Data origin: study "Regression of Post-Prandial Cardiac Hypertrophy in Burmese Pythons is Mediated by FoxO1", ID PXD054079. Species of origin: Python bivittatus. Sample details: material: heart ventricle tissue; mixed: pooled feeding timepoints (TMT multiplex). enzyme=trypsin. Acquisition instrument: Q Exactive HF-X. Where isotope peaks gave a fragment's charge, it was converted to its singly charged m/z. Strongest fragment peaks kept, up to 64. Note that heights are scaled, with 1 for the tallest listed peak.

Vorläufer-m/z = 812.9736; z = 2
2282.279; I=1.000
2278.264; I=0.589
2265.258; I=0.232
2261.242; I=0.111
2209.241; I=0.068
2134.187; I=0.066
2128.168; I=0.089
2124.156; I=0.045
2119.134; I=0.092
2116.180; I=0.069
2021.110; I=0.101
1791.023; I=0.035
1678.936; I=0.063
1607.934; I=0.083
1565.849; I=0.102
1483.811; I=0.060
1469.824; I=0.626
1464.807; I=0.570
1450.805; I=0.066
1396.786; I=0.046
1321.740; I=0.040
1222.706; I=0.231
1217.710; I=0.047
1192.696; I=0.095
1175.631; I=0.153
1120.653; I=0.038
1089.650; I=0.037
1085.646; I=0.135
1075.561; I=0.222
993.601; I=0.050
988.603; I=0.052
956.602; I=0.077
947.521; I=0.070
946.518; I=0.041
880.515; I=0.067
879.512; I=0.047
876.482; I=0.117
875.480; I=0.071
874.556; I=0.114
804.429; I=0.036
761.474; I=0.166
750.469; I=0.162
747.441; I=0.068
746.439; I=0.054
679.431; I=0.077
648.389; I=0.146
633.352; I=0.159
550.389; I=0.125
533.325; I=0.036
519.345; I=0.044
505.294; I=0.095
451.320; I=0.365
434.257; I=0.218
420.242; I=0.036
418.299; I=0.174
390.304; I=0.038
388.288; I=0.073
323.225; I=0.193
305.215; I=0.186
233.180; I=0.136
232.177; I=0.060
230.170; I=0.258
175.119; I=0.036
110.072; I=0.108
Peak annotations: y1 +K[TMTpro] at 451.320; y2 +V at 550.389; y3 +E at 679.431; y4 +A at 750.469; y5 +E at 879.512; y7 +QL at 1120.653; b1 +[TMTpro]-E at 434.257; b2 +A at 505.294; b3 +Q at 633.352; b4 +L at 746.439; b5 +E at 875.480; b6 +A at 946.518; b7 +E at 1075.561; cleaved tag at 305.215
Best hit: [TMTpro]-EAQLEAEVK[TMTpro]
Probability: 99%
Precursor mass error: -0.1 ppm
Matched intensity: 21%
Protein: Golgi-associated PDZ and coiled-coil motif-containing protein (GOPC, A0A9F3QS52)
Species: Python bivittatus